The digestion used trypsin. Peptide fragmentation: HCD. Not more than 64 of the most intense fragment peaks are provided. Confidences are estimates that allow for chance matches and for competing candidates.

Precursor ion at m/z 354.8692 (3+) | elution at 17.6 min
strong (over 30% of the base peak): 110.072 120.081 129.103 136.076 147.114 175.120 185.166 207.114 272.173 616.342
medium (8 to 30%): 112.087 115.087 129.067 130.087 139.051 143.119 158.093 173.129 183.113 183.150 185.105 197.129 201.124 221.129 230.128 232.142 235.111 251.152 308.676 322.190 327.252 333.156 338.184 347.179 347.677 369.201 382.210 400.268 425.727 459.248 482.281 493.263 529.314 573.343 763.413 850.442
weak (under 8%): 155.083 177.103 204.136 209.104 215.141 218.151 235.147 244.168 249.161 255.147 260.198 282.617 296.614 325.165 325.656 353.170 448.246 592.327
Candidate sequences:
1) VISFSEKPR, probability 99%
Precursor error: -1.1 ppm; Cleavages seen: 7 of 8; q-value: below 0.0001; Neutral mass: 1061.586 Da
Assigned peaks: 175.120 (y1); 272.173 (y2); 400.268 (y3); 529.314 (y4); 616.342 (y5); 308.676 (y5++); 763.413 (y6); 382.210 (y6++); 850.442 (y7); 425.727 (y7++); 158.093 (y1-NH3); 255.147 (y2-NH3); 185.166 (a2); 112.087 (imm. R-NH3); 120.081 (imm. F)